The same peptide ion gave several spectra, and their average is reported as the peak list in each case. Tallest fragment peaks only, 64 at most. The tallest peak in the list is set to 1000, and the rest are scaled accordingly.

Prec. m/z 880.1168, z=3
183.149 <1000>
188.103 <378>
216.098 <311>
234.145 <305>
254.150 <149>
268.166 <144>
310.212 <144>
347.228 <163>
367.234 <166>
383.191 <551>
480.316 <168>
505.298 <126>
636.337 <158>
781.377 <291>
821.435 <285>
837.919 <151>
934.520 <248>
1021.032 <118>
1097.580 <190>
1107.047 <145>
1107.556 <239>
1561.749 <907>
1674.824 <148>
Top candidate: NTPIGDGPVLLPDN[+0.9840]HYLSTQSALSK
Match probability: 0.90
Formula: C116H184N30O40 | Theoretical neutral mass: 2637.3286 Da
Peak assignments: 234.145 y2 +SK; 347.228 y3 +L; 505.298 y5 +SA; 821.435 y8 +STQ; 934.520 y9 +L; 1097.580 y10 +Y; 1561.749 y14; 781.377 y14 2+; 1674.824 y15 +L; 837.919 y15 2+; 1021.032 y19 2+; 1107.047 y21 2+ +GD; 216.098 b2 +NT; 188.103 a2; 254.150 GPV internal; 268.166 PIG internal; 310.212 PVL internal; 367.234 GPVL internal; 383.191 PIGD internal; 1107.556 y21 2+ M+1

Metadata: Material from Escherichia coli was analysed. For these spectra the fragmentation method was HCD.